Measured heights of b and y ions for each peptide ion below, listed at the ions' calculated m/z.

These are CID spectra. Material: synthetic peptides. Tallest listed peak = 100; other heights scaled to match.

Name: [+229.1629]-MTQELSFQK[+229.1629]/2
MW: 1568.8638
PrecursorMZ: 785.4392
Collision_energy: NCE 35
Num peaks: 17
361.211 33 b1+
376.276 47 y1+
462.258 21 b2+
490.784 1 y6++
504.334 37 y2+
590.317 29 b3+
651.403 46 y3+
719.360 100 b4+
738.435 91 y4+
832.444 64 b5+
851.519 81 y5+
919.476 37 b6+
980.561 39 y6+
1066.544 20 b7+
1108.620 32 y7+
1194.603 53 b8+
1209.668 85 y8+

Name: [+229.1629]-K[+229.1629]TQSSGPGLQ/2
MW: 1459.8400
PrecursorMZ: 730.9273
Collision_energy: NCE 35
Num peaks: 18
414.235 5 y4+
471.256 4 y5+
495.803 3 b5++
524.314 7 b6++
558.288 4 y6+
572.840 5 b7++
587.428 8 b1+
601.351 47 b8++
645.320 4 y7+
657.893 100 b9++
688.476 7 b2+
773.379 2 y8+
816.534 3 b3+
874.427 15 y9+
903.566 3 b4+
990.598 5 b5+
1047.620 8 b6+
1314.778 3 b9+

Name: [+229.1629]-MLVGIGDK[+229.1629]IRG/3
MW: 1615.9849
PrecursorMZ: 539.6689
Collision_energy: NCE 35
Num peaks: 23
232.140 2 y2+
345.224 4 y3+
351.745 100 y4++
361.211 13 b1+
409.258 12 y5++
437.769 8 y6++
474.295 44 b2+
494.311 6 y7++
522.822 21 y8++
572.356 21 y9++
573.363 23 b3+
628.898 38 y10++
630.385 50 b4+
636.891 46 b8++
693.433 25 b9++
702.482 15 y4+
743.469 10 b5+
800.490 6 b6+
817.509 2 y5+
874.531 6 y6+
915.517 31 b7+
987.615 2 y7+
1044.636 4 y8+

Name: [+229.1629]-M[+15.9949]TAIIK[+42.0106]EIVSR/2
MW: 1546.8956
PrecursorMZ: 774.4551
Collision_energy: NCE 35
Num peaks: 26
262.151 8 y2+
361.219 12 y3+
377.206 28 b1+
387.229 2 y6++
473.286 14 b6++
474.303 100 y4+
478.253 12 b2+
500.314 1 y8++
537.807 17 b7++
549.290 24 b3+
586.356 6 y10++
594.349 3 b8++
603.346 22 y5+
643.883 4 b9++
662.374 49 b4+
687.399 2 b10++
775.459 7 b5+
886.536 74 y7+
945.564 20 b6+
999.620 64 y8+
1070.657 92 y9+
1074.607 60 b7+
1171.704 99 y10+
1187.691 19 b8+
1286.759 15 b9+
1373.791 9 b10+

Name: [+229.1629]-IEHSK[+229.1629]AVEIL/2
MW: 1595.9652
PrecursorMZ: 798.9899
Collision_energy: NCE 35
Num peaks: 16
343.254 4 b1+
472.297 8 b2+
473.297 2 y4+
527.326 8 b5++
562.845 12 b6++
563.345 9 y8++
609.356 3 b3+
612.379 30 b7++
676.901 100 b8++
696.388 2 b4+
733.443 66 b9++
901.592 2 y6+
988.624 5 y7+
1124.683 1 b6+
1125.683 8 y8+
1254.725 4 y9+

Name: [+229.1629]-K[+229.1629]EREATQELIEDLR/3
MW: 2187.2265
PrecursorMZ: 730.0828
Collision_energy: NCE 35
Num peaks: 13
288.203 14 y2+
587.428 2 b1+
651.383 1 b7++
715.904 4 b8++
716.471 3 b2+
758.441 2 y6+
772.446 6 b9++
828.988 2 b10++
872.572 1 b3+
893.509 6 b11++
951.023 100 b12++
1007.565 2 b13++
1015.542 2 y8+

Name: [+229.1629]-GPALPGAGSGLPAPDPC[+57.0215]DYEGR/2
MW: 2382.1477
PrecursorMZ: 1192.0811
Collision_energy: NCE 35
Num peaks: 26
455.282 9 b3+
524.246 13 y4+
568.366 21 b4+
639.273 2 y5+
665.418 2 b5+
722.440 2 b6+
793.477 4 b7+
850.498 2 b8+
896.357 100 y7+
908.402 1 y18++
937.530 3 b9+
994.552 8 b10+
1107.636 27 b11+
1108.436 16 y9+
1275.726 11 b13+
1276.526 24 y11+
1389.610 2 y12+
1446.632 3 y13+
1487.806 66 b15+
1533.664 1 y14+
1590.685 4 y15+
1661.722 1 y16+
1718.744 1 y17+
1815.797 21 y18+
1859.916 5 b18+
1928.881 1 y19+

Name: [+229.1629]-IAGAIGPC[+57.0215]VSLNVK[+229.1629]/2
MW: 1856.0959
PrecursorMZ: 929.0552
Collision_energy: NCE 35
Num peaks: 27
343.254 18 b1+
376.276 19 y1+
414.291 20 b2+
471.313 36 b3+
475.344 12 y2+
542.350 78 b4+
573.331 2 y8++
589.387 19 y3+
655.434 62 b5+
702.471 11 y4+
712.456 39 b6+
789.503 31 y5+
809.508 1 b7+
888.572 8 y6+
969.539 6 b8+
1048.602 4 y7+
1068.607 11 b9+
1145.655 45 y8+
1155.639 7 b10+
1202.677 100 y9+
1268.723 6 b11+
1315.760 25 y10+
1382.766 8 b12+
1386.798 6 y11+
1443.819 15 y12+
1481.835 12 b13+
1514.856 20 y13+

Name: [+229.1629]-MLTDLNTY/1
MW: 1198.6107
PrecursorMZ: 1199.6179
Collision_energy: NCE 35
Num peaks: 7
361.211 5 b1+
474.295 11 b2+
575.342 10 b3+
690.369 100 b4+
803.453 39 b5+
917.496 55 b6+
1018.544 38 b7+

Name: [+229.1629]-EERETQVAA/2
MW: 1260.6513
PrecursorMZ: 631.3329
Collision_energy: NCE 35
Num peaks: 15
359.213 8 b1+
387.709 5 y7++
437.727 3 b5++
488.255 12 b2+
489.267 4 y5+
501.756 49 b6++
551.291 75 b7++
586.809 100 b8++
644.357 2 b3+
773.399 2 b4+
774.410 8 y7+
874.447 1 b5+
903.453 10 y8+
1002.505 5 b6+
1101.574 3 b7+